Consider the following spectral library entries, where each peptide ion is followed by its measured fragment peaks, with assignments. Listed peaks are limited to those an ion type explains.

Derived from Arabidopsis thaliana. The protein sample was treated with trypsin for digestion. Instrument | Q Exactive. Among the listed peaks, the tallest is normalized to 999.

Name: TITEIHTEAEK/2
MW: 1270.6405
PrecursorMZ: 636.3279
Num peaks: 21
147.111 63 y1
187.143 949 a2
203.101 39 int TE-CO
215.137 297 b2
231.096 77 int TE
316.183 80 b3
347.194 52 y3
414.214 52 y7++
427.213 61 b4-H2O
445.225 78 b4
469.727 82 y8-H2O++
520.253 110 y9-H2O++
529.260 361 y9++
577.279 112 y5
627.317 74 prec-H2O++
695.371 55 b6
714.337 273 y6
827.418 201 y7
956.461 123 y8
1039.504 79 y9-H2O
1057.506 999 y9
Probability correct: 0.99

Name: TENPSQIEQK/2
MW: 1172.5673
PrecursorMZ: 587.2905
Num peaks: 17
147.113 52 y1
203.102 431 a2
212.101 39 int NP
231.096 524 b2
257.162 40 y2-H2O
275.171 48 y2
313.150 60 int PSQ
345.138 106 b3
404.213 102 y3
415.223 293 y7++
426.230 63 int PSQI
472.242 68 y8++
517.296 80 y4
732.390 151 y6
829.437 999 y7
926.449 61 y8-NH3
943.482 529 y8
Probability correct: 0.99

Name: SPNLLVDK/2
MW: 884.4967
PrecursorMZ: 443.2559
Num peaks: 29
147.113 245 y1
157.097 294 a2
167.082 44 b2-H2O
185.092 212 b2
199.181 45 int LL-CO
200.139 96 int NL-CO
212.103 178 int PN
227.175 56 int LL
228.134 115 int NL
244.128 52 y2-H2O
262.139 389 y2
281.124 69 b3-H2O
282.105 49 b3-NH3
299.133 58 b3
325.187 120 int PNL
341.218 100 int NLL
361.208 295 y3
384.224 66 a4
391.225 180 y7-NH3++
399.739 999 y7++
412.218 99 b4
438.269 56 int PNLL
474.289 296 y4
497.309 49 a5
525.301 45 b5
587.375 323 y5
684.393 104 y6-NH3
701.419 705 y6
798.471 83 y7
Probability correct: 0.99